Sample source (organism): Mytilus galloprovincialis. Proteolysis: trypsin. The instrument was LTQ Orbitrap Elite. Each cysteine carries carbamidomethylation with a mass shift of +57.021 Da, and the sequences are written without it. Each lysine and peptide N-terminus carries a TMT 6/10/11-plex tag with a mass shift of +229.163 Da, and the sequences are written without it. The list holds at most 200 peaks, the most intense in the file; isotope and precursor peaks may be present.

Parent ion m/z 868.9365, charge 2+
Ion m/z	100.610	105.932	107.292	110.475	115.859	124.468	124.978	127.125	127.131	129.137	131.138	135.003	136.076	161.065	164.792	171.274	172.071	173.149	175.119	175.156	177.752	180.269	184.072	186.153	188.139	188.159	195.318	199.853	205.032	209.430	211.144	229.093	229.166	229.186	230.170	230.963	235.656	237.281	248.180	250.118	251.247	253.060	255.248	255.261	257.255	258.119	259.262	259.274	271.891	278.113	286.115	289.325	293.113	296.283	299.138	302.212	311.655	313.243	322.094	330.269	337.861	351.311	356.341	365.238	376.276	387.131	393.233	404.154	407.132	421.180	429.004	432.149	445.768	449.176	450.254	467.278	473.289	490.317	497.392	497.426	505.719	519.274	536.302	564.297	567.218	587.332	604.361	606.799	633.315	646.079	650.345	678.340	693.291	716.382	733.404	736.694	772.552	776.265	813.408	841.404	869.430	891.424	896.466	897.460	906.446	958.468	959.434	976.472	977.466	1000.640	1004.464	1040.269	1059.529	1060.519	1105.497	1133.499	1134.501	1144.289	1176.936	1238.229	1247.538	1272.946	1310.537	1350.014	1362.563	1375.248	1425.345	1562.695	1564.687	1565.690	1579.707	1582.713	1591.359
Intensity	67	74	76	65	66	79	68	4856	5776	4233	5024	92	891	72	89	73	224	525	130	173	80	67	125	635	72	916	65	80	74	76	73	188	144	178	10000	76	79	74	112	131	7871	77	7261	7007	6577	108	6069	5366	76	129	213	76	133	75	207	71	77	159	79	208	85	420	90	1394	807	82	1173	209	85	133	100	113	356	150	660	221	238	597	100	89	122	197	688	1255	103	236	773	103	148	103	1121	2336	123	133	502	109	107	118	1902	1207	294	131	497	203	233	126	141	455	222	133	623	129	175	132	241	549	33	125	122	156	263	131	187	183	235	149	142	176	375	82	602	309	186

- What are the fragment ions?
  {"376.28": "y1", "490.32": "y2", "604.36": "y3", "733.40": "y4", "896.47": "y5", "1059.53": "y6", "393.23": "b1", "450.25": "b2", "564.30": "b3", "678.34": "b4", "841.40": "b5", "1004.46": "b6", "1133.50": "b7", "473.29": "y2-NH3", "587.33": "y3-NH3", "716.38": "y4-NH3", "365.24": "a1", "536.30": "a3", "650.35": "a4", "813.41": "a5", "976.47": "a6", "136.08": "imm(Y)", "230.17": "whole tag", "127.13": "reporter ion", "127.13": "reporter ion", "129.14": "reporter ion", "131.14": "reporter ion", "1134.50": "b7 iso1"}

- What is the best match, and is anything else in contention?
  - YGNNYYENNK, probability 0.99

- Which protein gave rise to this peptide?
  NADH dehydrogenase [ubiquinone] 1 alpha subcomplex subunit 12 (MGAL_10B021962, A0A8B6F1J8), residues 48 to 57.